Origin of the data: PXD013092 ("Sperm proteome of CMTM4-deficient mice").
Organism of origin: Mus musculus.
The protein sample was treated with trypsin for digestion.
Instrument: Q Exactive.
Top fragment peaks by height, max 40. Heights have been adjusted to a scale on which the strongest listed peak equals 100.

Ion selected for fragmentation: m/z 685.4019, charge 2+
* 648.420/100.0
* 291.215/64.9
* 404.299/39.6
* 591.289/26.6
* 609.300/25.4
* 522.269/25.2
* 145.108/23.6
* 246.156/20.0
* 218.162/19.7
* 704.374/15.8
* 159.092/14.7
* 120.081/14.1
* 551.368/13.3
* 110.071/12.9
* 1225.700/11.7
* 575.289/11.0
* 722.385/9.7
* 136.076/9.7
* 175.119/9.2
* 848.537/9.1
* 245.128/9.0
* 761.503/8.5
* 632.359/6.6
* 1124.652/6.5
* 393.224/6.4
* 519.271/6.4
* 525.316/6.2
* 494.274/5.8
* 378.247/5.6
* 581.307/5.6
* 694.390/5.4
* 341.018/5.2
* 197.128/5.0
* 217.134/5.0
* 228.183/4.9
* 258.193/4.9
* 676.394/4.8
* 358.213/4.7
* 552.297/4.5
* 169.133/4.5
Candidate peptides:
1. (+144.10)-TFESLPFLK(+144.10) | 99%
Elemental formula: C61[13C]6H104N12[15N]2O16
Calculated mass: 1368.7897 Da
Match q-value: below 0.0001
Neutral mass: 1368.789 Da
Matched peaks: 648.420 y4; 291.215 y1; 404.299 y2; 591.289 b4-H2O; 609.300 b4; 522.269 b3; 145.108 whole tag; 246.156 b1; 218.162 a1; 704.374 b5-H2O; 120.081 Imm-F; 551.368 y3; 722.385 b5; 848.537 y6; 245.128 internal PF; 761.503 y5; 1124.652 y8; 393.224 b2; 494.274 a3; 581.307 a4; 694.390 a5; 217.134 internal PF-CO; 676.394 prec-H2O++; 358.213 internal LPF